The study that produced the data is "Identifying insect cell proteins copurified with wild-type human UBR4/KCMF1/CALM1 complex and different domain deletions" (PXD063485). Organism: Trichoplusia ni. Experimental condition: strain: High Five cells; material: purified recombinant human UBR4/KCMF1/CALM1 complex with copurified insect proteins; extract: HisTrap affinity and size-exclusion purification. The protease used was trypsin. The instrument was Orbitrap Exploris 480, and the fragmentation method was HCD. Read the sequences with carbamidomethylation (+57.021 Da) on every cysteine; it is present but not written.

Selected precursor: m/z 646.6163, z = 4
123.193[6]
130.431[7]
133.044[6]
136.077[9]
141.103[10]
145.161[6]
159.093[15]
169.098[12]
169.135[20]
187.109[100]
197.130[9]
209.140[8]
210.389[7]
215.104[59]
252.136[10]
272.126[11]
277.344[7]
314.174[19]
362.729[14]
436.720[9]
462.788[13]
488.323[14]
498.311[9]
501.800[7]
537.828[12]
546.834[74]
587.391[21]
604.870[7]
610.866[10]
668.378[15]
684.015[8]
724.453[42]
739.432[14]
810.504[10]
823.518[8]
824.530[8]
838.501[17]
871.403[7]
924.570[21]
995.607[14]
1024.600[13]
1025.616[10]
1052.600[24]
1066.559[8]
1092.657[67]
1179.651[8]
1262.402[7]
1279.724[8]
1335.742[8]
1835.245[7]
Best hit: DVVLVRPSWPVDGAPATVHVLSLR (0.99)
Monoisotopic mass: 2582.4333 Da
Mass error: +1.1 ppm
Intensity explained: 76%
Bonds covered: 12 of 23
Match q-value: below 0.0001
Protein: Protein transport protein sec16 (LOC113494061, A0A7E5VI51)
Protein positions: 1263-1286
Organism: Trichoplusia ni
Precursor neutral mass: 2582.436 Da
What each peak is:
m/z 488.323: y4
m/z 587.391: y5 +V
m/z 724.453: y6 +H
m/z 362.729: y6^2
m/z 823.518: y7 +V
m/z 924.570: y8 +T
m/z 462.788: y8^2
m/z 995.607: y9 +A
m/z 498.311: y9^2
m/z 1092.657: y10 +P
m/z 546.834: y10^2
m/z 610.866: y12^2 +GA
m/z 1335.742: y13 +D
m/z 668.378: y13^2
m/z 215.104: b2 +DV
m/z 314.174: b3 +V
m/z 1052.600: b9
m/z 537.828: y10-H2O^2
m/z 187.109: a2
m/z 1024.600: a9
m/z 141.103: int AP-CO
m/z 169.098: int AP
m/z 169.135: int PV-CO
m/z 197.130: int PV
m/z 272.126: int VDG
m/z 159.093: Imm-W